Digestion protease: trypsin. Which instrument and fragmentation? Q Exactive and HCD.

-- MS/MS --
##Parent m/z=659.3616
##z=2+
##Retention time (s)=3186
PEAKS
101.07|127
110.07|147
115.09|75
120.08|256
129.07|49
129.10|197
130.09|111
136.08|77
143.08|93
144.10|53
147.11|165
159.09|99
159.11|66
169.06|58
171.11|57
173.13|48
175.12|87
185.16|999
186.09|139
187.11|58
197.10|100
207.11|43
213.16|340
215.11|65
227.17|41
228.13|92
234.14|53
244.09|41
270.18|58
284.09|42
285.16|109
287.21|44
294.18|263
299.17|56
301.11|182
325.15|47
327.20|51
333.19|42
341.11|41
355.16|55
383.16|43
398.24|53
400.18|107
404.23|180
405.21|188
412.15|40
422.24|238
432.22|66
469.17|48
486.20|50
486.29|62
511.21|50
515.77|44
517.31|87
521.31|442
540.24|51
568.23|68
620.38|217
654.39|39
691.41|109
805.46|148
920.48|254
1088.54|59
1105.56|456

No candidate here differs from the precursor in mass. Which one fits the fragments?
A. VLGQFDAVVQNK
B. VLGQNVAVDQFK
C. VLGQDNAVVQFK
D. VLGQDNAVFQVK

C, sequence VLGQDNAVVQFK.

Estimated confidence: 99%
Annotated peaks: y(1) at 147.11, y(2) at 294.18, y(3) at 422.24, y(4) at 521.31, y(5) at 620.38, y(6) at 691.41, y(7) at 805.46, y(8) at 920.48, y(10) at 1105.56, b(2) at 213.16, b(3) at 270.18, b(4) at 398.24, y(1)-H2O at 129.10, y(1)-NH3 at 130.09, y(3)-H2O at 404.23, y(3)-NH3 at 405.21, y(9)-H2O++ at 515.77, y(10)-NH3 at 1088.54, a(2) at 185.16, internal LG at 171.11, internal GQ at 186.09, internal VQ at 228.13, internal QD at 244.09, internal NAV at 285.16, internal LGQ at 299.17, internal GQD at 301.11, internal VVQ at 327.20, internal DNAV at 400.18, Q immonium at 101.07, F immonium at 120.08